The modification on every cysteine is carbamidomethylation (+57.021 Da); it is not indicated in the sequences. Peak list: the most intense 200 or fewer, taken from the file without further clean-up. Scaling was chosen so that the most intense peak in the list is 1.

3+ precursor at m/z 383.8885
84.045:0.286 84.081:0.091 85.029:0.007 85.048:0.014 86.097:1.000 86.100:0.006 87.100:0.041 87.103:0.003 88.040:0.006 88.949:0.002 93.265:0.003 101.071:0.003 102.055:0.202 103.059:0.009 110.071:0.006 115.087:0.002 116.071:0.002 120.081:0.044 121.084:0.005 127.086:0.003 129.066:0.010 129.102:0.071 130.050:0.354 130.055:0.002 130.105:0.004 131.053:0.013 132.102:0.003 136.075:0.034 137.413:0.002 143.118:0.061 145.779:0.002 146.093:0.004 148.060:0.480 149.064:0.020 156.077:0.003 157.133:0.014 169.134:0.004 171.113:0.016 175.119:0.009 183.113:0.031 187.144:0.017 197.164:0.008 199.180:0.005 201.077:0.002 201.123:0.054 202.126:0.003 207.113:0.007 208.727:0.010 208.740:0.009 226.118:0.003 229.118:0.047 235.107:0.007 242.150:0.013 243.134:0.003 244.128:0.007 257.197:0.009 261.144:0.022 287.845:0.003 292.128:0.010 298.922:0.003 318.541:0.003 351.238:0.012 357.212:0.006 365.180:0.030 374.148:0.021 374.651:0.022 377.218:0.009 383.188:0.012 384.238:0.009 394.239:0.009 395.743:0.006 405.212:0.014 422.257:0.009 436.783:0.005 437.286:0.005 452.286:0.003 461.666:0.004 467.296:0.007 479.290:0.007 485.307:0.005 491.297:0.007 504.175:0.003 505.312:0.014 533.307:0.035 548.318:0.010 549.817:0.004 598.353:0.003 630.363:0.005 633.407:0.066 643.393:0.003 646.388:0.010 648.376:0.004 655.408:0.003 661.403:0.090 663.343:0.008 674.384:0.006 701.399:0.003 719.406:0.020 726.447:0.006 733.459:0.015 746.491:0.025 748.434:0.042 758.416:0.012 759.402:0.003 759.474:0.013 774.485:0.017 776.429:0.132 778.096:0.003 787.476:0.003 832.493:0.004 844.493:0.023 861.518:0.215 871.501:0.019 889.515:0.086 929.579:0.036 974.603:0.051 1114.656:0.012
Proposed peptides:
1. LDKKYAGLLE (prob. 99%)
Modified residues: none | Chemical formula: C53H88N12O16 | Calculated monoisotopic mass: 1148.6441 Da | Share of listed intensity explained: 79% | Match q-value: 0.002 | Protein match: Platelet-activating factor acetylhydrolase IB subunit beta (PAFAH1B1, P43034) | Location: 43-52 | Precursor neutral mass: 1148.644 Da | Stretches of unproven order: L1-D2
Annotation: {"148.060": "y1 +E", "261.144": "y2 +L", "229.118": "b2 +LD", "357.212": "b3 +K", "485.307": "b4 +K", "648.376": "b5 +Y", "719.406": "b6 +A", "776.429": "b7 +G", "889.515": "b8 +L", "130.050": "y1-H2O", "243.134": "y2-H2O", "467.296": "b4-H2O", "630.363": "b5-H2O", "701.399": "b6-H2O", "758.416": "b7-H2O", "759.402": "b7-NH3", "871.501": "b8-H2O", "201.123": "a2", "748.434": "a7", "861.518": "a8", "101.071": "int(AG-CO)", "129.066": "int(AG)", "143.118": "int(GL-CO)", "171.113": "int(GL)", "207.113": "int(YA-CO)", "235.107": "int(YA)", "242.150": "int(AGL)", "244.128": "int(DK)", "257.197": "int(KK)", "292.128": "int(YAG)", "405.212": "int(YAGL)", "491.297": "int(KKYA)", "84.045": "Imm-E-H2O", "84.081": "Imm-K-NH3", "86.097": "Imm-L/I", "88.040": "Imm-D", "102.055": "Imm-E", "136.075": "Imm-Y", "85.048": "Imm-E-H2O isotope", "87.100": "Imm-L/I isotope", "103.059": "Imm-E isotope", "131.053": "y1-H2O isotope", "149.064": "y1 isotope", "202.126": "a2 isotope"}

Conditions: Sampled organism(s): Homo sapiens. The sample was digested using Glu-C. Recorded on Q Exactive. Fragments with a clear isotope pattern were recalculated as singly charged ions.